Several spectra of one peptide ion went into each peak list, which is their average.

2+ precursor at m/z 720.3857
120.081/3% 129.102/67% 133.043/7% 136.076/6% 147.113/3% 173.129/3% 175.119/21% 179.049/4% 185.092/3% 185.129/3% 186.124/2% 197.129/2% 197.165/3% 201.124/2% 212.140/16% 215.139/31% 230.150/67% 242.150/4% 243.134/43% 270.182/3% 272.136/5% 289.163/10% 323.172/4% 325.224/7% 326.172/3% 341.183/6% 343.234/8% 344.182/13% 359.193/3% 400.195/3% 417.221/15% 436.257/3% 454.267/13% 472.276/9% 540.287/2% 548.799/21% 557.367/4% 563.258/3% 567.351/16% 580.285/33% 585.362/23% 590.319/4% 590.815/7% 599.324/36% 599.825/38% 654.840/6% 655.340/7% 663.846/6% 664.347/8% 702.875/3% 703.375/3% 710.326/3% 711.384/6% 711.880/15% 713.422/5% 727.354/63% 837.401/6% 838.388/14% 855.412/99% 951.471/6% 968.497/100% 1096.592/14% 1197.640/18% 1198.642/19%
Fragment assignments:
968.497,y7
855.412,y6
230.150,int(TK)
727.354,y5
243.134,b2
599.825,y9^2+ isotope
599.324,y9^2+
580.285,y4
215.139,a2
585.362,b5
548.799,y8^2+
175.119,y1
1198.642,y9 isotope
1197.640,y9
567.351,b5-H2O
212.140,int(TK-H2O)
711.880,precursor-NH3^2+
417.221,y3
838.388,y6-NH3
1096.592,y8
454.267,b4-H2O
344.182,b3
289.163,y2
472.276,b4
343.234,int(TKL)
664.347,y10^2+ isotope
655.340,y10-H2O^2+ isotope
325.224,int(TKL-H2O)
590.815,y9-NH3^2+
711.384,precursor-H2O^2+
951.471,y7-NH3
136.076,Y immonium
663.846,y10^2+
654.840,y10-H2O^2+
341.183,int(ETK-H2O)
272.136,y2-NH3
713.422,b6
242.150,int(LQ)
557.367,a5
590.319,y9-H2O^2+
400.195,y3-NH3
120.081,F immonium
326.172,b3-H2O
359.193,int(ETK)
710.326,y5-NH3
563.258,y4-NH3
540.287,y8-NH3^2+
Call: LETKLQFYQNR
Certainty: very strong
Modified residues: none
Chemical formula: C65H102N18O19
Calculated monoisotopic mass: 1438.7569 Da
Share of listed intensity explained: 88%
Backbone bonds with an ion: 10 of 10

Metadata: The sample was prepared from Homo sapiens. Spectra were acquired by HCD fragmentation.